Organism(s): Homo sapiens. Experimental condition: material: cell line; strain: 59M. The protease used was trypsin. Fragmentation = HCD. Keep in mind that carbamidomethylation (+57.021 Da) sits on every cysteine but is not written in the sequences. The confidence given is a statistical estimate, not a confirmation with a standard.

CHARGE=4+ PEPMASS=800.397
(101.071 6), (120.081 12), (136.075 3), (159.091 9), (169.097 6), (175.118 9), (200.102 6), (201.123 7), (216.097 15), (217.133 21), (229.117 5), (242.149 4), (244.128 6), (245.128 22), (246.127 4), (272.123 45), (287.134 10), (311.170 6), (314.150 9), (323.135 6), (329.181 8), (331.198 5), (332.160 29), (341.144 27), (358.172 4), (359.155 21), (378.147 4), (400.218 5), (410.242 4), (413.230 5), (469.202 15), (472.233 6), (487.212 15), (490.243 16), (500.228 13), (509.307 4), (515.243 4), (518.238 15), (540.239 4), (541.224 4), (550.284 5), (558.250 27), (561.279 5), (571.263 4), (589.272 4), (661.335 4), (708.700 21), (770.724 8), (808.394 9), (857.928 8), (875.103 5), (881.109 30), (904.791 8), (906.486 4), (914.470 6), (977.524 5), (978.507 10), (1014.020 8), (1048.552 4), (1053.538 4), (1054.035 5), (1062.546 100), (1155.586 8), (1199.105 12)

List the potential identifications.
(+43.01)-DLSQAPFSWPAGALVAQACHAATAALHTHR [very high, 99%]

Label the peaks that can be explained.
ion	m/z
imm. Q	101.071
imm. F	120.081
imm. W	159.091
internal AP	169.097
y1	175.118
internal QA	200.102
internal LS	201.123
internal SQ	216.097
internal PF-CO	217.133
internal GAL	242.149
a2	244.128
internal PF	245.128
b2	272.123
internal SQA	287.134
internal LSQ-H2O	311.170
internal PFS-H2O	314.150
internal LSQ	329.181
internal PFS	332.160
b3-H2O	341.144
b3	359.155
internal LSQA	400.218
internal PAGAL	410.242
b4-H2O	469.202
b4	487.212
internal PAGALV	509.307
internal PFSW	518.238
b5-H2O	540.239
b5-NH3	541.224
y4	550.284
b5	558.250
y21^3	708.700
y22^3	770.724
y15^2	808.394
y16^2	857.928
y25^3	881.109
y26^3	904.791
y8	906.486
y17^2	914.470
y9	977.524
y19^2	978.507
y20^2	1014.020
y10	1048.552
y21-H2O^2	1053.538
y21-NH3^2	1054.035
y21^2	1062.546
y22^2	1155.586
y23^2	1199.105

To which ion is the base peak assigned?
m/z 1062.546 is identified as y21^2, representing the last 21 residues (PAGALVAQACHAATAALHTHR), charge 2+.

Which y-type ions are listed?
y1, y4, y8, y9, y10, y15, y16, y17, y19, y20, y21, y22, y23, y25 and y26.

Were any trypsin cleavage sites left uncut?
None present.

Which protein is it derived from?
Putative peptidyl-tRNA hydrolase PTRHD1 (PTRHD1, Q6GMV3), residues 34 to 63.